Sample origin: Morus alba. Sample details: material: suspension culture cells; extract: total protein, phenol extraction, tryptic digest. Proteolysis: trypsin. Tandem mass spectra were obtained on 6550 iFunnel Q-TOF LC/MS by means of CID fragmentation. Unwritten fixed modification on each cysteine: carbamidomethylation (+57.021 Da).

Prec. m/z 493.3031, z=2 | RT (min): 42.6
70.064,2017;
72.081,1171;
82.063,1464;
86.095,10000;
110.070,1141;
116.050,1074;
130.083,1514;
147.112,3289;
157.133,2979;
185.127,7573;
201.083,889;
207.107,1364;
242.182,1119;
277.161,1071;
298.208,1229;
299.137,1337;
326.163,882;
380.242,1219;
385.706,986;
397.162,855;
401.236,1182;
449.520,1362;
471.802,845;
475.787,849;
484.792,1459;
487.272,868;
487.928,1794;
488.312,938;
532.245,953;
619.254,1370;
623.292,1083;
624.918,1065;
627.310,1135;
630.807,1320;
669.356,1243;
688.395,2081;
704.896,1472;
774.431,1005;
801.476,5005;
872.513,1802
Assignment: IALAEK[Carbamyl]GIK
Match confidence: highly likely
Close rivals: none close
Mods: carbamylation on K6; Precursor mass error: -5.2 ppm; Matched intensity: 56%; Cleavages seen: 5 of 8; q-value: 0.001; Precursor neutral mass: 984.592 Da; Residues whose order the peaks leave open: A4-E5, K6-I8
Interpreted peaks:
70.064,2017 n/a;
72.081,1171 n/a;
82.063,1464 n/a;
86.095,10000 immonium L/I;
110.070,1141 n/a;
116.050,1074 n/a;
130.083,1514 y1-NH3;
147.112,3289 y1;
157.133,2979 a2;
185.127,7573 b2;
201.083,889 n/a;
207.107,1364 n/a;
242.182,1119 y2-H2O;
277.161,1071 n/a;
298.208,1229 b3;
299.137,1337 n/a;
326.163,882 n/a;
380.242,1219 n/a;
385.706,986 n/a;
397.162,855 n/a;
401.236,1182 y7++;
449.520,1362 n/a;
471.802,845 n/a;
475.787,849 n/a;
484.792,1459 parent-NH3++;
487.272,868 n/a;
487.928,1794 n/a;
488.312,938 y4;
532.245,953 n/a;
619.254,1370 n/a;
623.292,1083 n/a;
624.918,1065 n/a;
627.310,1135 n/a;
630.807,1320 n/a;
669.356,1243 n/a;
688.395,2081 y6;
704.896,1472 n/a;
774.431,1005 n/a;
801.476,5005 y7;
872.513,1802 y8